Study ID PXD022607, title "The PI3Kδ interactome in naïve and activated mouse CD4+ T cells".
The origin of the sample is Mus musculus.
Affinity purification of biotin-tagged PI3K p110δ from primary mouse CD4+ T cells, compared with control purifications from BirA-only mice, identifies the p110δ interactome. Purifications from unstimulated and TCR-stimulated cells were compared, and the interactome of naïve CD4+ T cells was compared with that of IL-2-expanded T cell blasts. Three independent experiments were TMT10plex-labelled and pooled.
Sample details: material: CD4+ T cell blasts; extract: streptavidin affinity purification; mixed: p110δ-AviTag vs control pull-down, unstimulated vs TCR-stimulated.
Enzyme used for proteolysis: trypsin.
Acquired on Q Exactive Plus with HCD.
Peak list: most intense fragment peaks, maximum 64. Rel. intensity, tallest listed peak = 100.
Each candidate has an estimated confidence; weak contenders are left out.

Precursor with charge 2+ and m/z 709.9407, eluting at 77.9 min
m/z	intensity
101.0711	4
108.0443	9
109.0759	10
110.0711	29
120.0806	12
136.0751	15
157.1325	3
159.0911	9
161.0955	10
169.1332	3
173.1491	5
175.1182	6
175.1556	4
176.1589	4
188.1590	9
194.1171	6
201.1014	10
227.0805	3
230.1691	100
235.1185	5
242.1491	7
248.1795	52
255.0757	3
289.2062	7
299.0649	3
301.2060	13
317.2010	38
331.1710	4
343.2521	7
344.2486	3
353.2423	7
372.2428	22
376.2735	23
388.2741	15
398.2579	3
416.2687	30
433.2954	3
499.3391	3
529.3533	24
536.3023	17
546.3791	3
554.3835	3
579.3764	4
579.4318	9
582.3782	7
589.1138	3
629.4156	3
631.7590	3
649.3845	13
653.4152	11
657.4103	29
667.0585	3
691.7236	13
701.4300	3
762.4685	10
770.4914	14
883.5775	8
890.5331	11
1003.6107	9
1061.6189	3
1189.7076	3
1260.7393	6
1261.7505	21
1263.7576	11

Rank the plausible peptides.
[+229.1629]-SVLQLLC[+57.0215]K[+229.1629]
Conf.: 99%

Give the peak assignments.
* 101.0711 = immonium Q
* 230.1691 = whole tag
* 289.2062 = a1
* 317.2010 = b1
* 376.2735 = y1
* 388.2741 = a2
* 398.2579 = b2-18
* 416.2687 = b2
* 529.3533 = b3
* 536.3023 = y2
* 629.4156 = a4
* 649.3845 = y3
* 657.4103 = b4
* 701.4300 = prec-17^2
* 762.4685 = y4
* 770.4914 = b5
* 883.5775 = b6
* 890.5331 = y5
* 1003.6107 = y6

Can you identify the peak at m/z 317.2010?
The peak at m/z 317.2010 is b1: the first residue (S), charge 1+.